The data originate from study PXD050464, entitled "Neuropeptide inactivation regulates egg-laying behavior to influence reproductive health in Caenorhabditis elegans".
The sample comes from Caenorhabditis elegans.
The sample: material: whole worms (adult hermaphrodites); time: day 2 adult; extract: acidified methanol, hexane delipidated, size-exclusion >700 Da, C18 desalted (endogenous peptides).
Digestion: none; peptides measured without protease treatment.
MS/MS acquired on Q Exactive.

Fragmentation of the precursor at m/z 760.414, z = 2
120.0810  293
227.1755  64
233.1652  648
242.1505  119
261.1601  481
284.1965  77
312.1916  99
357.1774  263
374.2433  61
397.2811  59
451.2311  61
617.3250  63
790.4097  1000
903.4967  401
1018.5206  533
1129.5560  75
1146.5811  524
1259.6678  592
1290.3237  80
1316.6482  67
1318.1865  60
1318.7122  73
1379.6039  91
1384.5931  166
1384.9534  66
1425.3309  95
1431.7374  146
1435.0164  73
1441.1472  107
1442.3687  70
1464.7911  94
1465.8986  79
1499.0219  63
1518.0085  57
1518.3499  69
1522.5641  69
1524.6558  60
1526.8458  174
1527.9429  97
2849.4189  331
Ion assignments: y3 +RFE (451.2311), y6 +PLE (790.4097), y7 +L (903.4967), y8 +D (1018.5206), y9 +Q (1146.5811), y10 +L (1259.6678), b2 +FI (261.1601), b3 +L (374.2433), b5 +QD (617.3250), y9-NH3 (1129.5560), a2 (233.1652), int(IL) (227.1755), int(LQ) (242.1505), int(LQD) (357.1774), F immonium (120.0810)
Likeliest peptide: FILQDLPLERFE [0.99]
Modifications: none; Elemental formula: C72H110N16O20; Theoretical neutral mass: 1518.8082 Da; Cleavages seen: 6 of 11; From protein: Neuropeptide-Like Protein (nlp-82, G5EGM0); Position in protein: 21-32; Protein's organism: Caenorhabditis elegans; Observed mass: 1518.813 Da